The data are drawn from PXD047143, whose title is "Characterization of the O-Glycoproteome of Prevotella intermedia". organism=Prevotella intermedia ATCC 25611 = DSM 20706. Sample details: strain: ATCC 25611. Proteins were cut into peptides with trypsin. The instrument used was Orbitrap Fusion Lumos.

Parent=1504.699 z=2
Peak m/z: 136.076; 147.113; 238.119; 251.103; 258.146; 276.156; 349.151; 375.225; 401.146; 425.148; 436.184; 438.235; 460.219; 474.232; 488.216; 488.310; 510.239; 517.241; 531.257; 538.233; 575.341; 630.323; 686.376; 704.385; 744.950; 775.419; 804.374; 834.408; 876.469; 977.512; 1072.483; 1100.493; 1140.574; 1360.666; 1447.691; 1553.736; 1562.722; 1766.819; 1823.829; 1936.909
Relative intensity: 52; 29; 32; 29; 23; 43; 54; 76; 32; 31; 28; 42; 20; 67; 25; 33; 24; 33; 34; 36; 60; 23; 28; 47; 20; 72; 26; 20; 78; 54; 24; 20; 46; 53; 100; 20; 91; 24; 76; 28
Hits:
1. LSYGQVGGYM(ox)IGGFN(deam)SGYYTTAESIVEK (prob. 98%)
Modifications: oxidation on M10 and deamidation on N15
Molecular formula: C135H198N30O46S
Intensity explained: 75%
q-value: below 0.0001
Observed mass: 3007.383 Da
Fragment annotation:
1447.691: y13
1562.722: y14
876.469: y8
1823.829: y17
375.225: y3
775.419: y7
575.341: y5
977.512: y9
349.151: internal YGQ
1360.666: y12
136.076: imm Y
704.385: y6
1140.574: y10
276.156: y2
531.257: b5-H2O
488.310: y4
425.148: internal GGYM(ox)
251.103: internal SY
147.113: y1
436.184: internal SYGQ
686.376: y6-H2O
1936.909: y18
1766.819: y16
1072.483: b10
258.146: y2-H2O
630.323: b6-H2O